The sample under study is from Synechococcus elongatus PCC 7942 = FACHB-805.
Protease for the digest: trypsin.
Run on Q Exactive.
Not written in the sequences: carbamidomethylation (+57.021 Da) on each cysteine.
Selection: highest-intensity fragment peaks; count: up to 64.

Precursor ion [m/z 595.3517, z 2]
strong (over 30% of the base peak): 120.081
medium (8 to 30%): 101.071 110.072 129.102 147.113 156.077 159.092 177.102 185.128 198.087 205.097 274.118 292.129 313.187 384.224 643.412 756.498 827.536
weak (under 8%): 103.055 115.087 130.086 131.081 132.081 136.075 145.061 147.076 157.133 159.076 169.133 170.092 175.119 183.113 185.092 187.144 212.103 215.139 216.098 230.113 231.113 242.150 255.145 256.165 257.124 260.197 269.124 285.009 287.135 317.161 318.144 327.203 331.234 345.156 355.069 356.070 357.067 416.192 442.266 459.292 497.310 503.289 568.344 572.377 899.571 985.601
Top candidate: FGSAAIALQALK (firm)
Formula: C55H92N14O15
Theoretical neutral mass: 1188.6867 Da
Matched intensity: 74%
Cleavages seen: 10 of 11
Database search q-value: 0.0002
Measured neutral mass: 1188.689 Da
Order taken from the database: F1-G2
Peak labels: imm(Q) (101.07); imm(F) (120.08); y1-H2O (129.10); y1-NH3 (130.09); internal SA-CO (131.08); internal GS (145.06); y1 (147.11); internal AI-CO (157.13); internal SA (159.08); a2 (177.10); internal AI (185.13); internal GSA-H2O (198.09); b2 (205.10); internal SAA-H2O (212.10); internal GSA (216.10); internal SAA (230.11); internal LQ (242.15); internal AAI (256.17); y2 (260.20); b3-H2O (274.12); internal GSAA (287.14); b3 (292.13); internal ALQ (313.19); internal AAIA (327.20); y3 (331.23); b4-H2O (345.16); internal ALQA (384.22); b5-H2O (416.19); y4-NH3 (442.27); y4 (459.29); y5 (572.38); y6 (643.41); y7 (756.50); y8 (827.54); y10 (985.60)